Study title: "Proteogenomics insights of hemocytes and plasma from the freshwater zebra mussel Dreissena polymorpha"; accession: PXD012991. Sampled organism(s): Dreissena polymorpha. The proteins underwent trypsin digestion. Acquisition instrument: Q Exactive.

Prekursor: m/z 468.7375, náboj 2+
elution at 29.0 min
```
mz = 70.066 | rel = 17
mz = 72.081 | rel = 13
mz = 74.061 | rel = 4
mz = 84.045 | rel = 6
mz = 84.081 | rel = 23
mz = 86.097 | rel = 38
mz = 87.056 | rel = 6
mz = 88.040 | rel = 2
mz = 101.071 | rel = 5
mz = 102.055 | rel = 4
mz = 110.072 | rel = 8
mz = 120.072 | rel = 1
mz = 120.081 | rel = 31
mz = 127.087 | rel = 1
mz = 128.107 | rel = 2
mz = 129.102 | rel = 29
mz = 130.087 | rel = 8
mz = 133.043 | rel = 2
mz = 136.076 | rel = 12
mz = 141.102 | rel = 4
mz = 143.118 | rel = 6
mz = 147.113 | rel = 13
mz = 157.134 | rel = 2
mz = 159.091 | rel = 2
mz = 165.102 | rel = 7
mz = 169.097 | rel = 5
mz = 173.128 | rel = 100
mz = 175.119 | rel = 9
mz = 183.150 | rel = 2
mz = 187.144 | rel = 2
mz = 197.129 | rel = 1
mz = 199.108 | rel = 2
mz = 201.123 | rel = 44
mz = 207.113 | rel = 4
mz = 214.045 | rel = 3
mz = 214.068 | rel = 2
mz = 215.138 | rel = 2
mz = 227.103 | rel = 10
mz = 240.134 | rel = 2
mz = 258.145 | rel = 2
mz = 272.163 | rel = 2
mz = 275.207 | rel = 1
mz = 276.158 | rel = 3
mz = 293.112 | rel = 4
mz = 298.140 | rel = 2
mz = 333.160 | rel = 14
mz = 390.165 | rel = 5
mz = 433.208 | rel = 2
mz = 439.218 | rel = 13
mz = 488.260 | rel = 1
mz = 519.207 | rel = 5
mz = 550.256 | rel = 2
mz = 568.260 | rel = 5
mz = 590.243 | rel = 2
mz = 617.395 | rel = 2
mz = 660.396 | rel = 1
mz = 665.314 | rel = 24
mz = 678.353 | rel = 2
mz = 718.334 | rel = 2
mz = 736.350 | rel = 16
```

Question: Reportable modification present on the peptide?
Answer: No modification to report.

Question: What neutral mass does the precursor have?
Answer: The expression (m/z − 1.00728) × 2 evaluates to 935.460 Da.

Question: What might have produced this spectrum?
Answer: SLAPEYEK
Conf.: 99%

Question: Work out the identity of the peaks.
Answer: 70.066 imm(P), 84.045 imm(E-H2O), 84.081 imm(K-NH3), 86.097 imm(L/I), 102.055 imm(E), 129.102 y1-H2O, 130.087 y1-NH3, 136.076 imm(Y), 141.102 int AP-CO, 147.113 y1, 169.097 int AP, 173.128 a2, 199.108 int PE-CO, 201.123 b2, 227.103 int PE, 258.145 y2-H2O, 272.163 b3, 276.158 y2, 293.112 int EY, 298.140 int APE, 333.160 y5^2, 390.165 int PEY, 439.218 y3, 519.207 int PEYE, 550.256 y4-H2O, 568.260 y4, 665.314 y5, 718.334 y6-H2O, 736.350 y6